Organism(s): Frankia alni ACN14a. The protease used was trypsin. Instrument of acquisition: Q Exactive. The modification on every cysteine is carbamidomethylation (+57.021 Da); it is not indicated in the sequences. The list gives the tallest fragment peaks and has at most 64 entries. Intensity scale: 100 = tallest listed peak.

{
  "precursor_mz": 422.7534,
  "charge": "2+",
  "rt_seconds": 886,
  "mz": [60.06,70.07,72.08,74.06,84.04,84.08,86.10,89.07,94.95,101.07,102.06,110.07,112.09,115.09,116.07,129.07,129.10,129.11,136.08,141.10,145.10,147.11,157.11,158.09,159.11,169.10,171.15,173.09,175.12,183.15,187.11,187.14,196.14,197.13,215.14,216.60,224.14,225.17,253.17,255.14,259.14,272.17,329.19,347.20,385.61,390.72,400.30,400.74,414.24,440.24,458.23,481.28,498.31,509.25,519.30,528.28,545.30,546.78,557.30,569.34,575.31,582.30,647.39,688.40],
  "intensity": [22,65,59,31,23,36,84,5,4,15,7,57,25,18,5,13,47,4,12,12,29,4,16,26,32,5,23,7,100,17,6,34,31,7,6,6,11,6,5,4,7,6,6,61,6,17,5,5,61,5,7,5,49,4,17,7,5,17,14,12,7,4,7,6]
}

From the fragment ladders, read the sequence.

The precursor ion at m/z 422.7534 carries charge 2+, so its neutral mass is 843.492 Da.

Starting from water plus a proton (19.018), the y series reads from the C-terminus:
y1 175.12: +156.10 = R
y3 347.20: +172.08 = a gap, perhaps A + T
y5 575.31: +228.11 = a gap, perhaps D + L/I, or E + V, or M + P
y6 688.40: +113.09 = L/I
Delta (MH+ - last y): 156.10 = R

b ladder, starting at 1.007 for a proton, read from the N-terminus:
b? 498.31: +497.30 = a gap (residues unknown)
b? 569.34: +71.03 = A
From the final b ion to the whole peptide (MH+ minus water): 257.15 = a gap, perhaps E + K, or R + T

b 569.34 plus y 175.12 differs from the neutral mass plus two protons by 101.05 = T

Sequence with mass gaps: RL{228.11}ATR. Mass does not tell L from I, so L stands for either.

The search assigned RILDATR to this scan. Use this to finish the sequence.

- LD: calculated 228.111, observed 228.11
Total: 843.493 Da calculated, 843.492 Da from the precursor.

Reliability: very high, 99%
Peak assignments: {"y1 +R": 175.12, "y3 +AT": 347.20, "y5 +LD": 575.31, "y6 +I": 688.40, "b4": 498.31, "b5 +A": 569.34, "y1-H2O": 157.11, "y1-NH3": 158.09, "y2-NH3": 259.14, "y3-H2O": 329.19, "y5-H2O": 557.30, "b2-NH3": 253.17, "b4-NH3": 481.28, "a1": 129.11, "parent-NH3^2": 414.24, "immonium T": 74.06, "immonium L/I": 86.10, "immonium R-NH3": 112.09}